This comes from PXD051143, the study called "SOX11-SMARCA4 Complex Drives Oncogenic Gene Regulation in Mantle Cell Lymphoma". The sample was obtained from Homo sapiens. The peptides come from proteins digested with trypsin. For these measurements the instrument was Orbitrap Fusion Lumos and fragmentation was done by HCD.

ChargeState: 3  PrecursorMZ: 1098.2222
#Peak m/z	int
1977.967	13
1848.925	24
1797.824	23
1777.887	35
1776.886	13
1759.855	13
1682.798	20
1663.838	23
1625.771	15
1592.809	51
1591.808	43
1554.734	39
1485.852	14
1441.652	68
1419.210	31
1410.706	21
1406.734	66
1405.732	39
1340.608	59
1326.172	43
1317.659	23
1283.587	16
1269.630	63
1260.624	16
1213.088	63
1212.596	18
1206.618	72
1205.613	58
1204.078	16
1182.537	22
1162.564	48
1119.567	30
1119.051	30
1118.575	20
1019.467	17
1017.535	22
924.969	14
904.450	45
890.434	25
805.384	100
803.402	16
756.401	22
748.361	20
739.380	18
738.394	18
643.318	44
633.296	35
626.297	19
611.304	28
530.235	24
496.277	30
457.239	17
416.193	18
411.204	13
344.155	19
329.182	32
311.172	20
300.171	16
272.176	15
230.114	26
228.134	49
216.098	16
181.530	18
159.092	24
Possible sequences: {"INTQWLLTSGTTEANAWK(+72.02)STLVGHDTFTK": 0.75}
Measured neutral mass: 3291.645 Da
Annotation: y(7) 805.38; y(11) M+1 1206.62; y(12) M+1 1406.73; y(11) 1205.61; y(13) M+1 1592.81; b(2) 228.13; y(8) 904.45; b(5) 643.32; y(13) 1591.81; y(12) 1405.73; b(3) 329.18; y(4) 496.28; y(5) 611.30; immonium W 159.09; NTQW internal 530.24; y(9) 1017.54; b(6) 756.40; b(3)-H2O 311.17; y(6) 748.36; y(10) 1118.58; b(5)-NH3 626.30; NTQ internal 344.16; y(22)^2 1212.60; TQW internal 416.19; b(6)-NH3 739.38; b(6)-H2O 738.39; b(4) 457.24; y(22)-NH3^2 1204.08; y(23)-NH3^2 1260.62; y(15) 1776.89; y(15)-NH3 1759.86